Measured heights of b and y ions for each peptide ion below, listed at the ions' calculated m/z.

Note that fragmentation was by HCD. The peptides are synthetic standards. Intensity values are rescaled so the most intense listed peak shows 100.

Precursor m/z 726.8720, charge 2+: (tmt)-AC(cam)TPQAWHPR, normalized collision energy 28
m/z 175.119, intensità 21 = y1; m/z 272.172, intensità 100 = y2; m/z 301.207, intensità 85 = b1; m/z 409.231, intensità 45 = y3; m/z 461.238, intensità 33 = b2; m/z 562.286, intensità 62 = b3; m/z 591.290, intensità 52 = b8++; m/z 666.347, intensità 20 = y5
m/z 858.434, intensità 38 = b6; m/z 891.458, intensità 95 = y7; m/z 992.506, intensità 20 = y8; m/z 1044.513, intensità 66 = b7; m/z 1152.537, intensità 66 = y9; m/z 1181.572, intensità 62 = b8

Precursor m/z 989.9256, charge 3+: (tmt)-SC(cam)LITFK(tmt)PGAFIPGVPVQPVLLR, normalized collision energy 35
m/z 175.119, intensità 10 = y1; m/z 288.203, intensità 2 = y2; m/z 317.202, intensità 6 = b1; m/z 401.287, intensità 2 = y3; m/z 461.298, intensità 1 = y8++; m/z 477.233, intensità 10 = b2; m/z 587.869, intensità 1 = y11++; m/z 590.317, intensità 18 = b3
m/z 597.408, intensità 10 = y5; m/z 654.891, intensità 48 = b7++; m/z 703.401, intensità 19 = b4; m/z 717.945, intensità 1 = y13++; m/z 725.467, intensità 4 = y6; m/z 731.928, intensità 10 = b9++; m/z 753.464, intensità 18 = y14++; m/z 767.447, intensità 32 = b10++
m/z 804.449, intensità 13 = b5; m/z 824.535, intensità 2 = y7; m/z 840.981, intensità 59 = b11++; m/z 897.523, intensità 40 = b12++; m/z 921.588, intensità 32 = y8; m/z 951.517, intensità 8 = b6; m/z 974.560, intensità 11 = b14++; m/z 1009.130, intensità 4 = y17++
m/z 1020.656, intensità 3 = y9; m/z 1024.094, intensità 12 = b15++; m/z 1077.678, intensità 7 = y10; m/z 1082.664, intensità 2 = y18++; m/z 1122.155, intensità 1 = b17++; m/z 1133.188, intensità 6 = y19++; m/z 1174.731, intensità 100 = y11; m/z 1186.184, intensità 1 = b18++
m/z 1189.730, intensità 2 = y20++; m/z 1287.815, intensità 12 = y12; m/z 1308.775, intensità 9 = b7; m/z 1326.287, intensità 1 = y22++; m/z 1405.828, intensità 9 = b8; m/z 1434.883, intensità 10 = y13; m/z 1505.920, intensità 4 = y14; m/z 1533.886, intensità 1 = b10
m/z 1562.942, intensità 5 = y15; m/z 1659.995, intensità 45 = y16; m/z 1680.955, intensità 2 = b11; m/z 1794.039, intensità 2 = b12

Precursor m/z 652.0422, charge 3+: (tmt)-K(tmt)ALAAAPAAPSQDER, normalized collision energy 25
m/z 175.119, intensità 5 = y1; m/z 294.218, intensità 1 = b1++; m/z 304.162, intensità 35 = y2; m/z 329.736, intensità 3 = b2++; m/z 366.170, intensità 4 = y6++; m/z 386.278, intensità 13 = b3++; m/z 401.688, intensità 2 = y7++; m/z 421.797, intensità 17 = b4++
m/z 457.315, intensità 27 = b5++; m/z 485.733, intensità 22 = y9++; m/z 492.834, intensità 100 = b6++; m/z 521.252, intensità 2 = y10++; m/z 541.360, intensità 3 = b7++; m/z 576.879, intensità 14 = b8++; m/z 612.397, intensità 27 = b9++; m/z 634.279, intensità 1 = y5
m/z 731.332, intensità 20 = y6; m/z 771.549, intensità 1 = b3; m/z 802.369, intensità 6 = y7; m/z 825.983, intensità 27 = b13++; m/z 842.586, intensità 2 = b4; m/z 873.406, intensità 6 = y8; m/z 890.504, intensità 4 = b14++; m/z 913.624, intensità 6 = b5
m/z 970.459, intensità 47 = y9; m/z 984.661, intensità 18 = b6; m/z 1041.496, intensità 6 = y10; m/z 1112.533, intensità 5 = y11; m/z 1152.750, intensità 1 = b8; m/z 1183.570, intensità 4 = y12; m/z 1223.788, intensità 3 = b9

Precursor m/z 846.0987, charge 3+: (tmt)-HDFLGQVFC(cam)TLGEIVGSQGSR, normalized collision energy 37
m/z 175.119, intensità 11 = y1; m/z 241.632, intensità 2 = b2++; m/z 262.151, intensità 2 = y2; m/z 315.166, intensità 17 = b3++; m/z 319.172, intensità 7 = y3; m/z 367.229, intensità 9 = b1; m/z 371.708, intensità 16 = b4++; m/z 400.219, intensità 15 = b5++
m/z 447.231, intensità 5 = y4; m/z 464.248, intensità 100 = b6++; m/z 482.256, intensità 28 = b2; m/z 513.782, intensità 49 = b7++; m/z 534.263, intensità 10 = y5; m/z 587.316, intensità 8 = b8++; m/z 591.284, intensità 45 = y6; m/z 629.324, intensità 35 = b3
m/z 667.332, intensità 2 = b9++; m/z 690.353, intensità 40 = y7; m/z 717.856, intensità 1 = b10++; m/z 742.409, intensità 28 = b4; m/z 799.430, intensità 32 = b5; m/z 803.437, intensità 29 = y8; m/z 927.489, intensità 72 = b6; m/z 932.480, intensità 16 = y9
m/z 954.486, intensità 1 = y18++; m/z 973.506, intensità 1 = b15++; m/z 989.501, intensità 73 = y10; m/z 1026.557, intensità 34 = b7; m/z 1102.585, intensità 20 = y11; m/z 1173.625, intensità 14 = b8; m/z 1203.633, intensità 15 = y12; m/z 1333.656, intensità 2 = b9
m/z 1363.663, intensità 13 = y13; m/z 1510.732, intensità 8 = y14

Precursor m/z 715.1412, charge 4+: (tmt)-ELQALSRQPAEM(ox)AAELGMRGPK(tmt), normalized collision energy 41
m/z 237.168, intensità 5 = y2++; m/z 343.729, intensità 5 = y4++; m/z 359.213, intensità 54 = b1; m/z 376.276, intensità 64 = y1; m/z 409.249, intensità 5 = y5++; m/z 437.760, intensità 8 = y6++; m/z 472.297, intensità 28 = b2; m/z 473.328, intensità 49 = y2
m/z 494.302, intensità 74 = y7++; m/z 514.309, intensità 54 = b7++; m/z 530.350, intensità 72 = y3; m/z 558.823, intensità 8 = y8++; m/z 578.338, intensità 28 = b8++; m/z 594.342, intensità 15 = y9++; m/z 600.355, intensità 59 = b3; m/z 626.864, intensità 5 = b9++
m/z 629.861, intensità 41 = y10++; m/z 662.383, intensità 23 = b10++; m/z 671.393, intensità 100 = b4; m/z 703.378, intensità 5 = y11++; m/z 726.904, intensità 51 = b11++; m/z 753.403, intensità 5 = y19+++; m/z 784.477, intensità 33 = b5; m/z 800.422, intensità 15 = b12++
m/z 835.940, intensità 5 = b13++; m/z 935.980, intensità 10 = b15++; m/z 987.597, intensità 10 = y7; m/z 1027.610, intensità 8 = b7; m/z 1241.641, intensità 21 = b21++

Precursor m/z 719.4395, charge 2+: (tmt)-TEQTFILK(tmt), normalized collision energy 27
m/z 331.218, intensità 38 = b1; m/z 376.276, intensità 100 = y1; m/z 460.260, intensità 59 = b2; m/z 489.360, intensità 72 = y2; m/z 588.319, intensità 42 = b3; m/z 602.444, intensità 44 = y3; m/z 689.367, intensità 47 = b4; m/z 749.512, intensità 55 = y4
m/z 850.560, intensità 40 = y5; m/z 949.519, intensità 60 = b6; m/z 978.619, intensità 51 = y6; m/z 1062.603, intensità 44 = b7; m/z 1107.661, intensità 21 = y7

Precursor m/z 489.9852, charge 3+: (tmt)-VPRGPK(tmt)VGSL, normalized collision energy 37
m/z 132.102, intensità 22 = y1; m/z 219.134, intensità 29 = y2; m/z 276.155, intensità 6 = y3; m/z 291.700, intensità 37 = b3++; m/z 320.211, intensità 7 = b4++; m/z 329.239, intensità 100 = b1; m/z 415.271, intensità 4 = y6++; m/z 443.782, intensità 5 = y7++
m/z 570.359, intensità 94 = y9++; m/z 625.411, intensità 2 = b8++; m/z 732.482, intensità 6 = y5; m/z 736.467, intensità 7 = b5; m/z 829.534, intensità 10 = y6; m/z 886.556, intensità 20 = y7; m/z 1139.710, intensità 4 = y9

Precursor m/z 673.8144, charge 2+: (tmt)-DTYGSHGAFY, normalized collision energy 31
m/z 182.081, intensità 1 = y1; m/z 329.150, intensità 5 = y2; m/z 345.197, intensità 2 = b1; m/z 445.714, intensità 32 = b6++; m/z 474.225, intensità 100 = b7++; m/z 509.743, intensità 65 = b8++; m/z 583.277, intensità 12 = b9++; m/z 594.267, intensità 3 = y5
m/z 609.308, intensità 3 = b3; m/z 666.330, intensità 9 = b4; m/z 753.362, intensità 37 = b5; m/z 890.421, intensità 5 = b6; m/z 947.442, intensità 3 = b7; m/z 1018.479, intensità 2 = b8

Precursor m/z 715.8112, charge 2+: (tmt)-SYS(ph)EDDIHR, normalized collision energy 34
m/z 175.119, intensità 78 = y1; m/z 312.178, intensità 14 = y2; m/z 317.202, intensità 20 = b1; m/z 425.262, intensità 100 = y3; m/z 480.266, intensità 15 = b2; m/z 540.289, intensità 49 = y4; m/z 655.316, intensità 13 = y5; m/z 784.358, intensità 14 = y6
m/z 891.333, intensità 5 = b5; m/z 951.357, intensità 2 = y7; m/z 1006.360, intensità 11 = b6; m/z 1119.444, intensità 2 = b7; m/z 1256.503, intensità 3 = b8

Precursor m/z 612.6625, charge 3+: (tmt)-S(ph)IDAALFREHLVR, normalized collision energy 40
m/z 175.119, intensità 100 = y1; m/z 262.669, intensità 4 = y4++; m/z 274.187, intensità 9 = y2; m/z 387.271, intensità 10 = y3; m/z 397.169, intensità 9 = b1; m/z 405.241, intensità 3 = y6++; m/z 478.775, intensità 3 = y7++; m/z 524.330, intensità 26 = y4
m/z 535.317, intensità 7 = y8++; m/z 570.835, intensità 7 = y9++; m/z 606.354, intensità 81 = y10++; m/z 625.280, intensità 12 = b3; m/z 653.373, intensità 19 = y5; m/z 656.829, intensità 4 = b9++; m/z 663.867, intensità 12 = y11++; m/z 696.317, intensità 9 = b4
m/z 720.410, intensità 8 = y12++; m/z 725.358, intensità 5 = b10++; m/z 767.354, intensità 7 = b5; m/z 956.542, intensità 3 = y7; m/z 1069.626, intensità 6 = y8

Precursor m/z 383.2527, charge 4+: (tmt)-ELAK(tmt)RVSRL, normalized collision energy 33
m/z 132.102, intensità 5 = y1; m/z 237.655, intensità 2 = y4++; m/z 288.203, intensità 3 = y2; m/z 315.706, intensità 5 = y5++; m/z 329.892, intensità 2 = y6+++; m/z 352.903, intensità 33 = b5+++; m/z 353.571, intensità 65 = y7+++; m/z 359.213, intensità 100 = b1
m/z 375.235, intensità 42 = y3; m/z 385.925, intensità 3 = b6+++; m/z 391.266, intensità 69 = y8+++; m/z 414.936, intensità 23 = b7+++; m/z 450.800, intensità 43 = b4++; m/z 466.970, intensità 5 = b8+++; m/z 472.297, intensità 75 = b2; m/z 474.303, intensità 40 = y4
m/z 529.853, intensità 3 = y7++; m/z 543.334, intensità 11 = b3; m/z 578.384, intensità 7 = b6++

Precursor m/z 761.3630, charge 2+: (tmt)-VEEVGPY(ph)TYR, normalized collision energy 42
m/z 175.119, intensità 100 = y1; m/z 329.239, intensità 52 = b1; m/z 338.182, intensità 23 = y2; m/z 390.160, intensità 1 = y5++; m/z 439.230, intensità 8 = y3; m/z 458.281, intensità 49 = b2; m/z 587.324, intensità 78 = b3; m/z 686.392, intensità 26 = b4
m/z 743.414, intensità 43 = b5; m/z 779.312, intensità 8 = y5; m/z 836.334, intensità 20 = y6; m/z 840.466, intensità 1 = b6; m/z 935.402, intensità 9 = y7; m/z 1064.445, intensità 2 = y8; m/z 1083.496, intensità 2 = b7; m/z 1193.487, intensità 2 = y9

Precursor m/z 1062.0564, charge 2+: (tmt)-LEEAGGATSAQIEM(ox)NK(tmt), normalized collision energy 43
m/z 343.254, intensità 94 = b1; m/z 376.276, intensità 66 = y1; m/z 472.297, intensità 99 = b2; m/z 490.319, intensità 35 = y2; m/z 601.339, intensità 100 = b3; m/z 672.377, intensità 42 = b4; m/z 729.398, intensità 28 = b5; m/z 786.419, intensità 52 = b6
m/z 857.457, intensità 39 = b7; m/z 958.504, intensità 15 = b8; m/z 1045.536, intensità 17 = b9; m/z 1116.573, intensità 14 = b10; m/z 1244.632, intensità 17 = b11

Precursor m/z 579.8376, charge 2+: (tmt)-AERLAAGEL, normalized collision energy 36
m/z 132.102, intensità 18 = y1; m/z 261.145, intensità 3 = y2; m/z 301.207, intensità 15 = b1; m/z 318.166, intensità 6 = y3; m/z 350.221, intensità 8 = b4++; m/z 385.740, intensità 17 = b5++; m/z 389.203, intensità 4 = y4; m/z 421.258, intensità 17 = b6++
m/z 430.250, intensità 14 = b2; m/z 449.769, intensità 21 = b7++; m/z 514.290, intensità 100 = b8++; m/z 573.324, intensità 2 = y6; m/z 586.351, intensità 5 = b3; m/z 729.425, intensità 13 = y7; m/z 770.472, intensità 3 = b5; m/z 841.509, intensità 2 = b6
m/z 858.468, intensità 6 = y8; m/z 898.531, intensità 4 = b7; m/z 1027.573, intensità 5 = b8